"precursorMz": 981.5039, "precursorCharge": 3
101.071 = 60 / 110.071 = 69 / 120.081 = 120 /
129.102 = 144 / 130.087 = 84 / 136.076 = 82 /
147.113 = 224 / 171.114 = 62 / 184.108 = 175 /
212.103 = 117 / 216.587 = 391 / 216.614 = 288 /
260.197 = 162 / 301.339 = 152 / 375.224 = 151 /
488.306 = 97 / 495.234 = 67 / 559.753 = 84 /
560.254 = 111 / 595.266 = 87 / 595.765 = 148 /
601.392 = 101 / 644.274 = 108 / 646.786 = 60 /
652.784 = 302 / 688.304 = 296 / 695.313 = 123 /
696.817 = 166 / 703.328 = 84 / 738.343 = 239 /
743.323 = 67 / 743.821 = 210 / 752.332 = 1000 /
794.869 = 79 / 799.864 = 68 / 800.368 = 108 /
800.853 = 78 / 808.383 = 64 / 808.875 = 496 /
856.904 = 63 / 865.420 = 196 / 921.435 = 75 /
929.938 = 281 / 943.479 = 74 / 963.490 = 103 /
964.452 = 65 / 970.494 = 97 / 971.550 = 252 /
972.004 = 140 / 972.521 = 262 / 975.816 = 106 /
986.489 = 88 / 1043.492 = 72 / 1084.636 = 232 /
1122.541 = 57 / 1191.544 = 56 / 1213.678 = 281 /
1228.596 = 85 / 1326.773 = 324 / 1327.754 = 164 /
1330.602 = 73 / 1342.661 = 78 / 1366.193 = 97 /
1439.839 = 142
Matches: {"NPPSARN[+0.9840]GGHEADAQILELNQQLLDLK": "90%"}
Monoisotopic mass: 2941.4894 Da; Protein's organism: Mus musculus
Fragment annotation:
101.071 = 60 = imm Q / 110.071 = 69 = imm H / 120.081 = 120 = none /
129.102 = 144 = y1-H2O / 130.087 = 84 = y1-NH3 / 136.076 = 82 = none /
147.113 = 224 = y1 / 171.114 = 62 = none / 184.108 = 175 = a2 /
212.103 = 117 = b2 / 216.587 = 391 = none / 216.614 = 288 = none /
260.197 = 162 = y2 / 301.339 = 152 = none / 375.224 = 151 = y3 /
488.306 = 97 = y4 / 495.234 = 67 = b10(2+) / 559.753 = 84 = b11(2+) /
560.254 = 111 = b11(2+)+i / 595.266 = 87 = b12(2+) / 595.765 = 148 = none /
601.392 = 101 = y5 / 644.274 = 108 = b13-NH3(2+) / 646.786 = 60 = none /
652.784 = 302 = b13(2+) / 688.304 = 296 = b14(2+) / 695.313 = 123 = none /
696.817 = 166 = none / 703.328 = 84 = none / 738.343 = 239 = none /
743.323 = 67 = b15-H2O(2+) / 743.821 = 210 = b15-NH3(2+) / 752.332 = 1000 = b15(2+) /
794.869 = 79 = none / 799.864 = 68 = b16-H2O(2+) / 800.368 = 108 = b16-NH3(2+) /
800.853 = 78 = none / 808.383 = 64 = none / 808.875 = 496 = b16(2+) /
856.904 = 63 = b17-NH3(2+) / 865.420 = 196 = b17(2+) / 921.435 = 75 = none /
929.938 = 281 = b18(2+) / 943.479 = 74 = none / 963.490 = 103 = none /
964.452 = 65 = none / 970.494 = 97 = none / 971.550 = 252 = y8 /
972.004 = 140 = none / 972.521 = 262 = none / 975.816 = 106 = none /
986.489 = 88 = none / 1043.492 = 72 = b20(2+) / 1084.636 = 232 = y9 /
1122.541 = 57 = none / 1191.544 = 56 = none / 1213.678 = 281 = y10 /
1228.596 = 85 = none / 1326.773 = 324 = y11 / 1327.754 = 164 = none /
1330.602 = 73 = none / 1342.661 = 78 = none / 1366.193 = 97 = y25(2+) /
1439.839 = 142 = y12

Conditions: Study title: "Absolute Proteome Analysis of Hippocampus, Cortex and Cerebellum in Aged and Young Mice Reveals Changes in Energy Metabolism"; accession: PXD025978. This sample is of Mus musculus origin. Recorded for this sample: strain: C57BL/10J; extract: SDS lysate, MED FASP LysC and trypsin digest. Cleaved with trypsin. Fragmentation was carried out by HCD, with Q Exactive HF as the instrument.